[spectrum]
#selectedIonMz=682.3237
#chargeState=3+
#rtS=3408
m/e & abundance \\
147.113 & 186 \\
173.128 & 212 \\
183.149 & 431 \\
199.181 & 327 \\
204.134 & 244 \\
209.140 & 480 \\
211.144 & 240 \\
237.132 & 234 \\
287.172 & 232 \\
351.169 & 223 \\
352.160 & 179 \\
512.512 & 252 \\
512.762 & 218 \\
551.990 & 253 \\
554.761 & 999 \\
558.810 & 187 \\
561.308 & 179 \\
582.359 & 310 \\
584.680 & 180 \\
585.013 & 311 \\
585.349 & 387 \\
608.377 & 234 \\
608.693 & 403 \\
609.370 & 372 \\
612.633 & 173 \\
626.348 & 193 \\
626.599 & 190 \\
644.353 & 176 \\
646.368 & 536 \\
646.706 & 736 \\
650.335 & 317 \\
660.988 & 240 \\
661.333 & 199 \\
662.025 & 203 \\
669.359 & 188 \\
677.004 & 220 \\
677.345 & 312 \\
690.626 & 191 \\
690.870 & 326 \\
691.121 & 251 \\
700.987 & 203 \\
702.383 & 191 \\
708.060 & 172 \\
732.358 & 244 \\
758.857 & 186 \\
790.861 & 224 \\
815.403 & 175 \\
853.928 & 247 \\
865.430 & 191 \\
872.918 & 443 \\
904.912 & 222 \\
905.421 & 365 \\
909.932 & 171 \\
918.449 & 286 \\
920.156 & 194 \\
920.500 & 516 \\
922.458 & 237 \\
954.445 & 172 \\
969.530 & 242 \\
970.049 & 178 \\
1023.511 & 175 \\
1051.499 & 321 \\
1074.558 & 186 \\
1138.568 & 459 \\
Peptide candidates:
  HVDIPM[+15.9949]LDPYREEMAGR	90%
Mods: oxidation on M6
Share of listed intensity explained: 21%
Bond coverage: 5 of 16
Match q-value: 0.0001
Neutral mass: 2043.949 Da
Stretches of unproven order: P5-D8, P9-R17
Peak identities: y9++ (554.761), y13++ (790.861), y15++ (904.912), y16++ (954.445), b2 (237.132), b3 (352.160), y13-CH4SO++ (758.857), y15-CH4SO++ (872.918), a2 (209.140), parent-CH4SO+++ (660.988), y15++ M+1 (905.421)

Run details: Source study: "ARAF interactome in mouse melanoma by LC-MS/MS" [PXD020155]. Organism(s): Mus musculus. Experimental condition: strain: NRAS-mutated mouse melanoma cells; material: cultured melanoma cells; medium: HAM F-12 with 10% fetal bovine serum; extract: anti-ARAF immunoprecipitation, on-bead tryptic digest. For digestion, trypsin was used. Instrument and fragmentation method: Q Exactive HF-X, HCD.